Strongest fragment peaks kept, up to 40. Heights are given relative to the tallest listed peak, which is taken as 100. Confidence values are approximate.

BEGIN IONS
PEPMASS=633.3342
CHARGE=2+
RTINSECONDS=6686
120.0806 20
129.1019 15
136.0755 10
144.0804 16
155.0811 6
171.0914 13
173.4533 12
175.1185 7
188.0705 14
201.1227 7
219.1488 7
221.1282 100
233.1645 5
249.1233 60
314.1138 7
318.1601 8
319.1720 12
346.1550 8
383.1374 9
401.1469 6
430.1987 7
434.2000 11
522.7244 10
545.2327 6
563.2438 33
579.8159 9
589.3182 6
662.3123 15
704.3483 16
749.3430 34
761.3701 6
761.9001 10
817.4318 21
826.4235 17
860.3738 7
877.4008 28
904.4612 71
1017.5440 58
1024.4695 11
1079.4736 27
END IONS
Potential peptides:
1. TFISLDELEAK 99%
Modified residues: none
Chemical formula: C57H92N12O20
Error: -1.0 ppm
Backbone bonds with an ion: 5 of 10
Species: Enterocloster citroniae
Annotated peaks: 120.0806 immonium F; 129.1019 y1-H2O; 201.1227 y2-NH3; 221.1282 a2; 249.1233 b2; 589.3182 y5; 704.3483 y6; 817.4318 y7; 904.4612 y8; 1017.5440 y9

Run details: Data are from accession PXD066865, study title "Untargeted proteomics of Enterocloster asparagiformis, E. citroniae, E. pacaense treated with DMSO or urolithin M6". Experimental condition: material: cell lysate; treatment: vehicle (DMSO); time: 4 h. Digestion: trypsin. Measurements were performed with Orbitrap Fusion as the instrument.